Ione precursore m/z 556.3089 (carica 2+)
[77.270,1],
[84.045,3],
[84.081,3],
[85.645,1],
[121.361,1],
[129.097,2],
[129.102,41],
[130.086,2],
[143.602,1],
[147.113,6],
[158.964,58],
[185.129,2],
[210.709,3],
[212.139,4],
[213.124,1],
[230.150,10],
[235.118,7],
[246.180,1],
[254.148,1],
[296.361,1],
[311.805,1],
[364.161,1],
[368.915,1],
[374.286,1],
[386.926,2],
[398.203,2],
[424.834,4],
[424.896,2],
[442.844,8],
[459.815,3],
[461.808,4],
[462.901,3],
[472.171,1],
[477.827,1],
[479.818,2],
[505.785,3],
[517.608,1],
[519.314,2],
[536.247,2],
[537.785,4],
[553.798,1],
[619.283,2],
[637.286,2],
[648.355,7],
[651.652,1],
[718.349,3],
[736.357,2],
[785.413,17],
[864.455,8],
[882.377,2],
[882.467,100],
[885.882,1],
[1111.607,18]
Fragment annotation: 147.113 y1; 246.180 y2; 519.314 y5; 648.355 y6; 785.413 y7; 882.467 y8; 505.785 y9²⁺; 230.150 b2; 129.102 y1-H2O; 130.086 y1-NH3; 864.455 y8-H2O; 212.139 b2-H2O; 213.124 b2-NH3; 1111.607 prec; 235.118 int. PH; 364.161 int. PHE; 536.247 int. PHETA; 84.045 imm(E-H2O); 84.081 imm(K-NH3)
Putative peptide: TKPHETATVK (0.99)
Theoretical neutral mass: 1110.6033 Da | Precursor error: -0.1 ppm | Intensity explained: 65% | Bond coverage: 7 of 9 | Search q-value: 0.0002 | From protein: Putative cobalt transporter family protein, subunit CbtA (cbtA, A0A060HJB0) | Species: Nitrososphaera viennensis | Measured neutral mass: 1110.603 Da

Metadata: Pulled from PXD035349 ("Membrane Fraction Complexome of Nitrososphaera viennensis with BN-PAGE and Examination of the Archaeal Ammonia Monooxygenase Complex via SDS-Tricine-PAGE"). Taxon: Nitrososphaera viennensis EN76. Sample details: strain: EN76; material: membrane fraction; medium: freshwater medium with ammonium chloride and pyruvate; setting: continuous bioreactor culture; extract: n-dodecyl-beta-D-maltoside solubilised membrane proteins, gel bands. Digestion was done with trypsin. Tandem mass spectra were obtained on Q Exactive HF. The software merged each recognised isotope cluster into one peak at charge 1.